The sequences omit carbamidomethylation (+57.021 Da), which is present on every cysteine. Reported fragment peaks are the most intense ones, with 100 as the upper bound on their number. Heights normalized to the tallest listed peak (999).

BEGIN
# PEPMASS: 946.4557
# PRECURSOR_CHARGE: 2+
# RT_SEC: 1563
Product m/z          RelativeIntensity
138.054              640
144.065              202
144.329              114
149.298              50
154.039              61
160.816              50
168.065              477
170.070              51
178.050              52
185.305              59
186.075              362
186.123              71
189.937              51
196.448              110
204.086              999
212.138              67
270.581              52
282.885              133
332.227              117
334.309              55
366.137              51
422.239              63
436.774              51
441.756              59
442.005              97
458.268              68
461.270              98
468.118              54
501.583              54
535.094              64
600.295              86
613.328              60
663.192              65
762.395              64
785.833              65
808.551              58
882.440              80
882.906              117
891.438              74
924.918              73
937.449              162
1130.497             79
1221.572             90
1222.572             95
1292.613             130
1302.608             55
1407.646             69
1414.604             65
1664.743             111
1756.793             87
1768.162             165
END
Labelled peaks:
y3: 332.227
y4: 461.270
y7: 762.395
y8: 891.438
y11: 1221.572
y12: 1292.613
y13: 1407.646
y15: 1664.743
b5: 600.295
b10: 1130.497
b12: 1302.608
b13-NH3: 1414.604
parent-H2O^2+: 937.449
y11 isotope: 1222.572
Proposed sequence: KVEQDAGCLETAEEGKK (confidence 0.99)
Monoisotopic mass: 1890.8993 Da | Mass error: -1.3 ppm | Cleavages seen: 9 of 16 | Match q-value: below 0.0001 | Protein match: Myosin-9 (MYH9, A0A671YF00) | Residues: 1384-1400 | Order not shown by the fragments: K1-V2, E3-Q4, G7-L9, T11-A12, G15-K17

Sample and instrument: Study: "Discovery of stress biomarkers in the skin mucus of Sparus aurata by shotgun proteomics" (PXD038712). The analysed material came from Sparus aurata. Sample conditions: material: skin mucus; treatment: hypoxia. Proteolytic enzyme: trypsin. The data come from Q Exactive.